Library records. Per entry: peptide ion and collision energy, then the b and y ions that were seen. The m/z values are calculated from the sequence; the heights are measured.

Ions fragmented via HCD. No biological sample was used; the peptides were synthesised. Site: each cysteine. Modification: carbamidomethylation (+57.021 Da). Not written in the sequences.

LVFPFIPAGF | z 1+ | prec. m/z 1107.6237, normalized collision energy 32
166.086,4 <y1+>;213.160,26 <b2+>;223.108,5 <y2+>;294.145,8 <y3+>;360.228,16 <b3+>
391.198,100 <y4+>;457.281,27 <b4+>;504.282,15 <y5+>;604.349,18 <b5+>;717.433,7 <b6+>
748.403,5 <y7+>;895.471,3 <y8+>

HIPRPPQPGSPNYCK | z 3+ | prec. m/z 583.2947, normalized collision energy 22
147.113,2 <y1+>;251.150,33 <b2+>;307.143,2 <y2+>;413.738,1 <b7++>;461.708,1 <y8++>
470.207,1 <y3+>;574.264,7 <y10++>;622.790,1 <y11++>;639.839,1 <b12++>;721.370,2 <b13++>
749.367,100 <y13++>;801.386,2 <b14++>;805.909,6 <y14++>;922.409,2 <y8+>;1244.573,1 <y11+>

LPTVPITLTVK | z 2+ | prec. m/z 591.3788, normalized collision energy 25
147.113,10 <y1+>;211.144,18 <b2+>;312.192,14 <b3+>;386.252,25 <y7++>;411.260,17 <b4+>
534.837,80 <y10++>;771.497,100 <y7+>;870.566,11 <y8+>;971.614,33 <y9+>;1068.666,6 <y10+>

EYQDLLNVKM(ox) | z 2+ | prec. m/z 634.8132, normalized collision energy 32
166.053,27 <y1+>;293.113,10 <b2+>;294.148,100 <y2+>;310.675,1 <y5++>;367.217,1 <y6++>
393.217,33 <y3+>;421.172,5 <b3+>;488.760,2 <y8++>;507.260,50 <y4+>;536.199,6 <b4+>
570.292,1 <y9++>;620.344,41 <y5+>;649.283,3 <b5+>;733.428,15 <y6+>;762.367,1 <b6+>
848.455,26 <y7+>;876.410,1 <b7+>;975.478,1 <b8+>;976.513,9 <y8+>;1103.573,1 <b9+>
1139.577,1 <y9+>

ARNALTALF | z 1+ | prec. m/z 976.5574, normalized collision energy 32
228.146,46 <b2+>;342.188,47 <b3+>;698.394,61 <b7+>;811.478,100 <b8+>

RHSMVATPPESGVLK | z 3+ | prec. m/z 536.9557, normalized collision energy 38
147.113,34 <y1+>;191.103,12 <b3++>;256.624,29 <b4++>;260.197,18 <y2+>;294.167,7 <b2+>
306.158,32 <b5++>;341.676,15 <b6++>;359.265,3 <y3+>;365.211,23 <y7++>;381.199,28 <b3+>
392.200,4 <b7++>;413.737,61 <y8++>;416.287,8 <y4+>;503.319,27 <y5+>;512.240,86 <b4+>
611.308,61 <b5+>;632.361,12 <y6+>;682.345,55 <b6+>;729.414,100 <y7+>;783.393,21 <b7+>
826.467,81 <y8+>;927.515,5 <y9+>;998.552,2 <y10+>

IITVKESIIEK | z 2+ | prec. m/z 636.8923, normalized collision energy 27
147.113,20 <y1+>;227.175,33 <b2+>;276.155,17 <y2+>;328.223,20 <b3+>;389.239,6 <y3+>
423.750,9 <y7++>;427.292,4 <b4+>;473.284,5 <y8++>;523.808,100 <y9++>;580.350,38 <y10++>
589.356,10 <y5+>;684.429,5 <b6+>;718.398,29 <y6+>;771.461,8 <b7+>;846.493,39 <y7+>
884.545,7 <b8+>;945.562,24 <y8+>;997.629,7 <b9+>;1046.609,91 <y9+>;1126.672,6 <b10+>
1159.693,6 <y10+>

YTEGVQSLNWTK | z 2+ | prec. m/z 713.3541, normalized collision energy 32
147.113,19 <y1+>;248.160,42 <y2+>;265.118,66 <b2+>;394.161,5 <b3+>;434.240,43 <y3+>
438.732,3 <y7++>;451.182,26 <b4+>;548.283,64 <y4+>;550.251,7 <b5+>;581.299,2 <y10++>
631.822,2 <y11++>;661.367,30 <y5+>;678.309,4 <b6+>;748.399,100 <y6+>;876.457,94 <y7+>
975.526,22 <y8+>;992.468,2 <b9+>;1032.547,91 <y9+>;1161.590,71 <y10+>;1262.638,19 <y11+>

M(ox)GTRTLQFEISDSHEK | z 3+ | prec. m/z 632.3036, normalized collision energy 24
147.113,16 <y1+>;205.064,5 <b2+>;276.155,8 <y2+>;338.676,4 <b6++>;351.656,8 <y6++>
402.705,48 <b7++>;408.198,18 <y7++>;413.214,5 <y3+>;472.720,6 <y8++>;476.239,29 <b8++>
500.246,15 <y4+>;540.761,53 <b9++>;546.254,26 <y9++>;597.303,22 <b10++>;615.273,27 <y5+>
640.819,7 <b11++>;676.345,25 <b6+>;702.305,100 <y6+>;795.400,4 <y13++>;804.403,54 <b7+>
810.378,3 <b14++>;815.389,74 <y7+>;845.923,5 <y14++>;874.434,9 <y15++>;944.432,30 <y8+>
951.472,16 <b8+>;1080.514,35 <b9+>;1091.500,34 <y9+>

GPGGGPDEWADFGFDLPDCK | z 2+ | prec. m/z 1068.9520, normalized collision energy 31
147.113,6 <y1+>;155.081,7 <b2+>;212.103,5 <b3+>;307.143,45 <y2+>;326.146,14 <b5+>
422.170,6 <y3+>;519.223,100 <y4+>;538.226,7 <b7+>;632.307,38 <y5+>;667.268,7 <b8+>
747.334,7 <y6+>;853.348,6 <b9+>;924.385,6 <b10+>;951.424,15 <y8+>;1039.412,9 <b11+>
1098.492,16 <y9+>;1213.519,19 <y10+>;1284.557,17 <y11+>;1470.636,11 <y12+>

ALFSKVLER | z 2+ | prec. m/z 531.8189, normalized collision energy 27
175.119,10 <y1+>;185.128,25 <b2+>;304.162,4 <y2+>;322.708,4 <y5++>;332.197,9 <b3+>
366.224,9 <y6++>;417.246,11 <y3+>;419.229,5 <b4+>;439.758,100 <y7++>;496.300,22 <y8++>
516.314,29 <y4+>;547.324,3 <b5+>;644.409,14 <y5+>;646.392,4 <b6+>;731.441,31 <y6+>
759.476,1 <b7+>;878.509,31 <y7+>;888.519,3 <b8+>;991.594,1 <y8+>

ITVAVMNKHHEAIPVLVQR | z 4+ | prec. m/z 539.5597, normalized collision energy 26
175.119,4 <y1+>;201.627,4 <y3++>;215.139,9 <b2+>;258.169,8 <y4++>;303.178,18 <y2+>
356.229,31 <y6++>;385.245,2 <b4+>;402.246,47 <y3+>;444.568,2 <b12+++>;482.262,6 <b13+++>
514.613,10 <b14+++>;515.330,68 <y4+>;614.398,10 <y5+>;614.677,4 <y16+++>;618.354,3 <b17+++>
630.830,2 <b11++>;647.700,9 <y17+++>;666.348,20 <b12++>;681.382,11 <y18+++>;711.451,19 <y6+>
722.890,100 <b13++>;770.939,1 <y13++>;771.417,4 <b14++>;820.951,38 <b15++>;877.493,8 <b16++>
921.512,2 <y16++>